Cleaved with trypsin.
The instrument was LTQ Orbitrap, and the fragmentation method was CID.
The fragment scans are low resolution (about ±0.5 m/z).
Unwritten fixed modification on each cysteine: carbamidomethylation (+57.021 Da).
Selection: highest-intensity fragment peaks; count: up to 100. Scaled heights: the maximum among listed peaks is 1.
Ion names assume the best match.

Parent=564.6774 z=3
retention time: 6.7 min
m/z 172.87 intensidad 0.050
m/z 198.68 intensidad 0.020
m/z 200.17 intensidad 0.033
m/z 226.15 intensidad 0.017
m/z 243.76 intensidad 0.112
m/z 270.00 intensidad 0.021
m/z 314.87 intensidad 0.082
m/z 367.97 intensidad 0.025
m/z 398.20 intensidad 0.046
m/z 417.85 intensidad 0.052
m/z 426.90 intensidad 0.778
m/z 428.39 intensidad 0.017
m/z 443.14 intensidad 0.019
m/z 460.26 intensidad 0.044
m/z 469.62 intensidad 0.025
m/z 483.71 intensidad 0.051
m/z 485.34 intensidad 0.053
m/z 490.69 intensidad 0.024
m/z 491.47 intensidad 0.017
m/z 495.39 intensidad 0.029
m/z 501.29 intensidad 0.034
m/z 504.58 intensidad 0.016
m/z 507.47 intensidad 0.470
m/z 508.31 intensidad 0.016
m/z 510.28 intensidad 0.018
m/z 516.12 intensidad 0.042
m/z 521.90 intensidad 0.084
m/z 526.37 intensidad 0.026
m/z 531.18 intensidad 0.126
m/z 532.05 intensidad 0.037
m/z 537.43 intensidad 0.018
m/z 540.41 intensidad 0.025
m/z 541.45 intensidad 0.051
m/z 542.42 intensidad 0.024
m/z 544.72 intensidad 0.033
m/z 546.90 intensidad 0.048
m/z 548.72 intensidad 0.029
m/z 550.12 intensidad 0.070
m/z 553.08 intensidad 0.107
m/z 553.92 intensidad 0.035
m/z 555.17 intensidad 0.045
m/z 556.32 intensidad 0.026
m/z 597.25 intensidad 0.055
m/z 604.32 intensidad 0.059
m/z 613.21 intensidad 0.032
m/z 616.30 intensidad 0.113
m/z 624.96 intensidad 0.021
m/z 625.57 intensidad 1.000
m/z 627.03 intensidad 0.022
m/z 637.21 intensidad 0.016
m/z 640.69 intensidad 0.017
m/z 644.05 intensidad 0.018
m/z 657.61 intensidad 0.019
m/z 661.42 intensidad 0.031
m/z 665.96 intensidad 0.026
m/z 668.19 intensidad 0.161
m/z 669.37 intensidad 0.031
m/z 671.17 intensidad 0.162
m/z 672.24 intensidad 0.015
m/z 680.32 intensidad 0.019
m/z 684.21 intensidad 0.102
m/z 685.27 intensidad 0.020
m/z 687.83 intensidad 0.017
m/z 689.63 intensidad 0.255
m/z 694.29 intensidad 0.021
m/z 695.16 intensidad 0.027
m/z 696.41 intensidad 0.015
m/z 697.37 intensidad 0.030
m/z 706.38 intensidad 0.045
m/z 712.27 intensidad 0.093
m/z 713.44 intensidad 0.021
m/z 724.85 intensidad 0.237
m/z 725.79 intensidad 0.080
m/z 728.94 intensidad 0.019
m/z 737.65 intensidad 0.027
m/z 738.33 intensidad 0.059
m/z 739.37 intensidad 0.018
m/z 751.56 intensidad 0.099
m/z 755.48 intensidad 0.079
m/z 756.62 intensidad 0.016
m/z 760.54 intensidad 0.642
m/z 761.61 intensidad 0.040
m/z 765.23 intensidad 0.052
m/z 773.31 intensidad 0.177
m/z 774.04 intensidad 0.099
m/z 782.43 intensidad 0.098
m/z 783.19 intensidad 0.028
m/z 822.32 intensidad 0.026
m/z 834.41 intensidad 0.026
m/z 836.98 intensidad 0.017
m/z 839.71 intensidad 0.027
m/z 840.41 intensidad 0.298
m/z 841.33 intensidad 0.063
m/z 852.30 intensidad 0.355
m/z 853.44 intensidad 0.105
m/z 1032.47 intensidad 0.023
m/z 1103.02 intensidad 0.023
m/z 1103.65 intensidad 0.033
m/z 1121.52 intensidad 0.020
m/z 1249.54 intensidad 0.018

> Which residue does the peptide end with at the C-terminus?
P, that is, proline.

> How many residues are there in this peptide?
Its length is 18 residues.

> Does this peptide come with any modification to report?
None to report.

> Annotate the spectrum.
y6 at 613.21, y13(2+) at 625.57, y16(2+) +AAK at 760.54, y16(3+) at 507.47, b2 +TA at 172.87, b13(2+) at 604.32, y4-18 at 367.97, y13-18(2+) at 616.30, b6-18 at 521.90, b3 or y2 at 243.76, y3 or b4 at 314.87, b12-18(2+) or y17(3+) at 531.18, y14(2+) or b15(2+) at 689.63, y15(2+) or b16(2+) at 724.85, y16-18(2+) or y16-17(2+) at 751.56

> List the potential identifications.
{"TAAAKPAAKPATKVAAKP": 0.99}

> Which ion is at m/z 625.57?
m/z 625.57 is due to y13(2+), that is, the last 13 residues (PAAKPATKVAAKP), charge 2+.